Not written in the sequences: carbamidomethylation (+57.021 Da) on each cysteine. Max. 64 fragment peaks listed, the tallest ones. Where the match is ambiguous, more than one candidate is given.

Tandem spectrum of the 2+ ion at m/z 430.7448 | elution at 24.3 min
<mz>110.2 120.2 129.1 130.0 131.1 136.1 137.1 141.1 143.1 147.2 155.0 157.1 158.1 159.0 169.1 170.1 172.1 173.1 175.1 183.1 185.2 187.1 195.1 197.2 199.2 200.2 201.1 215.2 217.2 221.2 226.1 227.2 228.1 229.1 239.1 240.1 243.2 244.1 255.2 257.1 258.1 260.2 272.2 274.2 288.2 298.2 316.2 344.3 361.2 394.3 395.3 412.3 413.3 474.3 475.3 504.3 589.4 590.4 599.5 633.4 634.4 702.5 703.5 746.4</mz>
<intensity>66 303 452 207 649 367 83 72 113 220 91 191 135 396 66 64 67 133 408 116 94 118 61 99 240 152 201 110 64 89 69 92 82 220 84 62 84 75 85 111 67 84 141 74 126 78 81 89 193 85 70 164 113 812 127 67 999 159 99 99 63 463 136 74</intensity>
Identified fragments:
y5: 589.4
y4: 474.3
a2: 131.1
y6: 702.5
y1: 175.1
b2: 159.0
y3: 361.2
y5 13C: 590.4
b3: 272.2
y6 13C: 703.5
y4 13C: 475.3
y3-NH3: 344.3
y2: 274.2
b2-H2O: 141.1
Putative peptide: SAIDLSVR
How sure: 99%
Modified residues: none
Chemical formula: C36H65N11O13
Calculated mass: 859.4763 Da
Intensity explained: 43%
Measured neutral mass: 859.475 Da
Stretches of unproven order: S1-A2

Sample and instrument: Sample species: Buchnera aphidicola str. APS (Acyrthosiphon pisum). Proteins were digested with trypsin. Source instrument: Orbitrap Fusion. The fragment scans are low resolution (about ±0.5 m/z).